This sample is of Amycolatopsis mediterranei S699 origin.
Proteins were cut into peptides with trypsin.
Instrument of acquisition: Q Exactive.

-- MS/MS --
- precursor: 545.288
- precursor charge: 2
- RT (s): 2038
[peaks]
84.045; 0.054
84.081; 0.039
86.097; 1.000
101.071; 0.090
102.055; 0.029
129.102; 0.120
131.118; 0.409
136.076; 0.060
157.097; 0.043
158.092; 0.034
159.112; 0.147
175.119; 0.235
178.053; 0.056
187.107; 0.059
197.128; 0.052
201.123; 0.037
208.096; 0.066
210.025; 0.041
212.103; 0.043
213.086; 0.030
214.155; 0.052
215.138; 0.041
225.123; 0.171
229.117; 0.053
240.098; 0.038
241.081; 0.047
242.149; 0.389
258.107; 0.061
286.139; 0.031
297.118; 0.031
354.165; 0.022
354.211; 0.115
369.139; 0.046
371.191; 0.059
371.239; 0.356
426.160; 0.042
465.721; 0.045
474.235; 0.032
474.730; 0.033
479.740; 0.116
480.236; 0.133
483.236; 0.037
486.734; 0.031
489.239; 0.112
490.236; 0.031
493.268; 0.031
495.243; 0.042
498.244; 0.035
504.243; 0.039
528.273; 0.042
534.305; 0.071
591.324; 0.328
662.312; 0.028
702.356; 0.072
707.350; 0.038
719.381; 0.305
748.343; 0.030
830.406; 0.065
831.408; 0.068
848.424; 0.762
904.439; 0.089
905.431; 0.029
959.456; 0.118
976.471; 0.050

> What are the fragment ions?
84.045 immonium E-H2O | 86.097 immonium L/I | 101.071 immonium Q | 102.055 immonium E | 136.076 immonium Y | 158.092 y1-NH3 | 175.119 y1 | 197.128 int PV | 214.155 a2 | 225.123 b2-NH3 | 240.098 int QE-H2O | 242.149 b2 | 258.107 int QE | 354.165 b3-NH3 | 354.211 y3-NH3 | 371.191 b3 | 371.239 y3 | 479.740 y8-H2O++ | 480.236 y8-NH3++ | 534.305 y4 | 591.324 y5 | 702.356 y6-NH3 | 719.381 y6 | 830.406 y7-H2O | 831.408 y7-H2O isotope | 848.424 y7 | 959.456 y8-NH3

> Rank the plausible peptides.
1. LQEQGYPVR: almost certain, 99%

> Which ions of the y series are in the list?
y1, y3, y4, y5, y6 and y7.

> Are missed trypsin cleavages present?
No missed cleavages.